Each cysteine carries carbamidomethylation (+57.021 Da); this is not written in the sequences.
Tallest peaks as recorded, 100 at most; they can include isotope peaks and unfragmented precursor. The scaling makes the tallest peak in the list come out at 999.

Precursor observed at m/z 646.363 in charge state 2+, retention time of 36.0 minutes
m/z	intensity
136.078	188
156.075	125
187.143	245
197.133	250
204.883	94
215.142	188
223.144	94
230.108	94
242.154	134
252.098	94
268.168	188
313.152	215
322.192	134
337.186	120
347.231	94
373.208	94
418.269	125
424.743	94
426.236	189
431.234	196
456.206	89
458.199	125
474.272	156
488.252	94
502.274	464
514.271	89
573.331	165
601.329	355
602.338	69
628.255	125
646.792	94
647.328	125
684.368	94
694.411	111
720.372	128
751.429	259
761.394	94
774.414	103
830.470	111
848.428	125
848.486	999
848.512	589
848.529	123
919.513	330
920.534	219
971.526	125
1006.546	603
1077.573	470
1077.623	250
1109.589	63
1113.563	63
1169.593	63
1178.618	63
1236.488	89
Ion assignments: y3 +VTK at 347.231, y4 +A at 418.269, y6 +YL at 694.411, y7 +G at 751.429, y8 +P at 848.486, y8²⁺ at 424.743, y9 +A at 919.513, y10 +S at 1006.546, y11 +A at 1077.573, y12 +T at 1178.618, b2 +LT at 215.142, b4 +AS at 373.208, b8 at 761.394, y8-H2O at 830.470, b3-H2O at 268.168, b5-H2O at 426.236, a2 at 187.143, int SAPG at 313.152, int PGYLAV at 601.329, imm(Y) at 136.078, int PGYLAV isotope at 602.338
Best hit: LTASAPGYLAVTK (confidence 99%)
Monoisotopic mass: 1290.7184 Da
Intensity explained: 51%

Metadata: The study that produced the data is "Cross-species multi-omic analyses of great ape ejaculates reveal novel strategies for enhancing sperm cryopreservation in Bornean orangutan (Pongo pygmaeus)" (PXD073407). The study's record names Pan troglodytes and Pongo pygmaeus. Sample conditions: material: seminal plasma. The sample was digested using trypsin. Spectra from Orbitrap Fusion.